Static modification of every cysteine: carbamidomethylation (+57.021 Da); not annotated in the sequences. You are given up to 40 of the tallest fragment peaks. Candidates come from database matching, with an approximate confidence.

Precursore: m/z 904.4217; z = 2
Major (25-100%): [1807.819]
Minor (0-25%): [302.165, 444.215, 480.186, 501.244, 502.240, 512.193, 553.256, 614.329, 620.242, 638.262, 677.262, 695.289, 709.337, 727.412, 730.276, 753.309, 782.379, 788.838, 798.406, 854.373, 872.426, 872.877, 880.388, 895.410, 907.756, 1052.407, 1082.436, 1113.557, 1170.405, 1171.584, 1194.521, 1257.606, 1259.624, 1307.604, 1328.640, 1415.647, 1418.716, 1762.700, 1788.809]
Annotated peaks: 444.215: y4+ | 501.244: y5+ | 614.329: y6+ | 727.412: y7+ | 1113.557: y12+ | 1257.606: y14+ | 1328.640: y15+ | 480.186: b5+ | 638.262: b7+ | 695.289: b8+ | 1194.521: b14+ | 1307.604: b15+ | 620.242: b7-H2O+ | 677.262: b8-H2O+ | 895.410: p-H2O++
Peptide matches:
  GGMFSASGGGNSAILGPDGR	90%
Calculated monoisotopic mass: 1806.8319 Da
Precursor error: -1.7 ppm
Backbone bonds with an ion: 8 of 19
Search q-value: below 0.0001
Source protein: nitrilase (PDIGIT_LOCUS13981, A0A9W4UTQ7)
Organism: Periconia digitata
Order not shown by the fragments: G1-S5, G9-A13, P17-R20

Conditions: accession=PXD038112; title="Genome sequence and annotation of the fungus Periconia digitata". The sample originates from Periconia digitata. The sample: strain: Y3 (CNCM I-4278); material: mycelium. Protease used: trypsin. Data were collected on timsTOF Pro.